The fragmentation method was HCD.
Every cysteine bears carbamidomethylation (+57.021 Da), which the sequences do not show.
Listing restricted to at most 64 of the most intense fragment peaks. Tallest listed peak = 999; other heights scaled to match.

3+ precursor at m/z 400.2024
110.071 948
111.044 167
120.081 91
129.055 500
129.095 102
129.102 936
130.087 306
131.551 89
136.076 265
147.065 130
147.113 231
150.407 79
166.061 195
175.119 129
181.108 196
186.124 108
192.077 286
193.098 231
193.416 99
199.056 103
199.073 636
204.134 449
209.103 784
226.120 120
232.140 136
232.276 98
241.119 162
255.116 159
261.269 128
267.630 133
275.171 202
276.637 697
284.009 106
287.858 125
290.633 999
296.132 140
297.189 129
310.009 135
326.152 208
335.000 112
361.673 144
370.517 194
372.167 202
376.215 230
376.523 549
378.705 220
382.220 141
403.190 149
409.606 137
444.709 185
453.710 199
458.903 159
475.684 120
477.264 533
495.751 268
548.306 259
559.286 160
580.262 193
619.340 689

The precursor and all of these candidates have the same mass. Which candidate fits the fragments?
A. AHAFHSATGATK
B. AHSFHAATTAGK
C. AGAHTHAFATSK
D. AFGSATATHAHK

B, i.e. AHSFHAATTAGK. Matches (b and y ions) = 8 for A, 15 for B, 1 for C and 1 for D.

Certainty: firm
What each peak is: 290.633: b5 2+, 110.071: imm H, 129.102: y1-H2O, 209.103: b2, 619.340: y7, 376.523: y11 3+, 477.264: y5, 204.134: y2, 130.087: y1-NH3, 495.751: y10 2+, 548.306: y6, 147.113: y1, 376.215: y4, 378.705: y8 2+, 326.152: b6 2+, 372.167: int(HSF), 275.171: y3, 453.710: b9-H2O 2+, 181.108: a2, 580.262: b5, 403.190: b8-H2O 2+, 361.673: b7 2+, 296.132: b3, 186.124: y2-H2O, 120.081: imm F